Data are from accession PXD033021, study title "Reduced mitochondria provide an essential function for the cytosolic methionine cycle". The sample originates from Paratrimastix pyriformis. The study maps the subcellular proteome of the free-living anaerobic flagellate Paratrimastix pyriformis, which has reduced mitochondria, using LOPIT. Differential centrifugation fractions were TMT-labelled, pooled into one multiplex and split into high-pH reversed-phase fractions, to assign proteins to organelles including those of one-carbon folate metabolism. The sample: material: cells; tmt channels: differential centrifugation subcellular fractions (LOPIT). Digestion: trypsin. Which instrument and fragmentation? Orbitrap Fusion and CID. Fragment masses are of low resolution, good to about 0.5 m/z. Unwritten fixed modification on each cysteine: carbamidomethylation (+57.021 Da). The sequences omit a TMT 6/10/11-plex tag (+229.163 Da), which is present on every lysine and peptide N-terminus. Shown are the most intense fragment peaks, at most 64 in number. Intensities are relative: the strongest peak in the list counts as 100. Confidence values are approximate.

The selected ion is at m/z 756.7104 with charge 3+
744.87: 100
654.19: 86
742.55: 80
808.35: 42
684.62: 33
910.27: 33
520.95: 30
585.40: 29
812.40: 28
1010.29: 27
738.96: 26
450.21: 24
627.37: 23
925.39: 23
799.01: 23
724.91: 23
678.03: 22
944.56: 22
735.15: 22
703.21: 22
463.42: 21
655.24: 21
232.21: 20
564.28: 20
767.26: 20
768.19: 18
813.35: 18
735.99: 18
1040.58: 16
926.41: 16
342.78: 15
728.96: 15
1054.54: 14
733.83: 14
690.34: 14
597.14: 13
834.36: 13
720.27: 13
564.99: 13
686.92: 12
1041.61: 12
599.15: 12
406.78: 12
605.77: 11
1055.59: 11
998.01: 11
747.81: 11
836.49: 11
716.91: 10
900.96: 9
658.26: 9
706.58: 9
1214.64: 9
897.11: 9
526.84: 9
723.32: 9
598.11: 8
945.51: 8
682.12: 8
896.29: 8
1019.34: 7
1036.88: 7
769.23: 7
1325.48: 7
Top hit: GLGQVQLDSSGTEIGM[Oxidation]SMGR (prob. 70%); alternatively GLGQVQLDSSGTEIGMSM[Oxidation]GR (prob. 30%)
These differ only in where the modification sits.
Matched peaks (top candidate):
y2 232.21
y4 450.21
b8++ 520.95
b4 585.40
y5 597.14
b11-H2O++ 627.37
y6 654.19
y6 iso1 655.24
b12-H2O++ 678.03
b5 684.62
b12++ 686.92
y14++ 728.96
b13-H2O++ 742.55
y7 767.26
b14-H2O++ 799.01
b14++ 808.35
b6 812.40
b6 iso1 813.35
b15++ 836.49
y8 896.29
b16-H2O++ 900.96
b16++ 910.27
b7 925.39
b7 iso1 926.41
b17-H2O++ 944.56
b18++ 1019.34
b8 1040.58
b8 iso1 1041.61
y10 1054.54
y10 iso1 1055.59
b10 1214.64
y13-H2O 1325.48